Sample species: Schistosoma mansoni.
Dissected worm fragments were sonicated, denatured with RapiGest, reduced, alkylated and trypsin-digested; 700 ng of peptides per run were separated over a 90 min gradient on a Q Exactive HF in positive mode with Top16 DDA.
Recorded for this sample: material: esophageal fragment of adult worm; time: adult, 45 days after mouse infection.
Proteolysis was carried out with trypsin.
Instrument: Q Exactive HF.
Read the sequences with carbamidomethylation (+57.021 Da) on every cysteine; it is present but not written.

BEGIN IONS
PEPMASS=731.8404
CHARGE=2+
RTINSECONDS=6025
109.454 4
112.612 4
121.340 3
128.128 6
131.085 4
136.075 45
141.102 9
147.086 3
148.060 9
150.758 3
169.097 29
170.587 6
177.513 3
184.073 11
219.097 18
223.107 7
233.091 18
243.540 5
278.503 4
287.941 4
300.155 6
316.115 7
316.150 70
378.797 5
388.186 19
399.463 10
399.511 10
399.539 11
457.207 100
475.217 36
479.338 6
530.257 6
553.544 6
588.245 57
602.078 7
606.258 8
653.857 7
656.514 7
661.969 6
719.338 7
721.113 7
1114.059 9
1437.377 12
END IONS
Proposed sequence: (pyro)-QLYSMLLADEPAE (0.99)
PTMs: cyclisation to pyroglutamate on the N-terminus
Elemental formula: C65H99N13O23S
Theoretical neutral mass: 1461.6697 Da
Precursor error: -2.4 ppm
Intensity explained: 68%
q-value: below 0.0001
From protein: Putative neuronal calcium sensor (A0A3Q0KH73)
Measured neutral mass: 1461.666 Da
Annotation:
457.21 → b4-H2O+
316.15 → y3+
588.25 → b5-H2O+
136.08 → imm(Y)
475.22 → b4+
169.10 → internal PA
388.19 → b3+
219.10 → y2+
141.10 → internal PA-CO
148.06 → y1+
606.26 → b5+
719.34 → b6+
316.12 → internal ADE
300.16 → internal LAD